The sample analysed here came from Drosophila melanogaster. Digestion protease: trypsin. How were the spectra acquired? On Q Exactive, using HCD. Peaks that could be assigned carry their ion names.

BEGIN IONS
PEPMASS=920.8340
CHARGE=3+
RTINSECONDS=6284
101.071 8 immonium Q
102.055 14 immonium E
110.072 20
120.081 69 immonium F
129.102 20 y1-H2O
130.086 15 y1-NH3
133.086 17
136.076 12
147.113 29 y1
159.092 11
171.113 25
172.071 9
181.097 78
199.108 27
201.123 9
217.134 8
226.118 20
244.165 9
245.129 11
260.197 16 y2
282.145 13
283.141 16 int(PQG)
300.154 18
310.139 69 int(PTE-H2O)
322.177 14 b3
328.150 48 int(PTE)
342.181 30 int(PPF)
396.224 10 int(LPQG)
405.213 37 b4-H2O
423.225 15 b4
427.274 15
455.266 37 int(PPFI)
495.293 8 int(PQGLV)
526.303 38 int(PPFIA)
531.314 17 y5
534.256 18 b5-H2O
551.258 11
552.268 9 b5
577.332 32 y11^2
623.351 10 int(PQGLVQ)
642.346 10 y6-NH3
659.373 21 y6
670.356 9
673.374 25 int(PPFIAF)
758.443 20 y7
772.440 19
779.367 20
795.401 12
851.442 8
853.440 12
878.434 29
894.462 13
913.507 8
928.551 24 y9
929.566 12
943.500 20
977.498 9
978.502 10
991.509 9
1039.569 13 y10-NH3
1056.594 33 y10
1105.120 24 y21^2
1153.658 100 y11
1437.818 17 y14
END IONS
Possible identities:
1) (pyro)-QLPTEPPFIAFVGNLPQGLVQGDVIK 90%
Mods: cyclisation to pyroglutamate on the N-terminus
Formula: C130H202N30O36
Theoretical neutral mass: 2759.4898 Da
Share of listed intensity explained: 63%
Precursor neutral mass: 2759.480 Da
Order not fixed by the main ion series: Q1-P3, P6-V12, G13-L15, G18-L19, G22-V24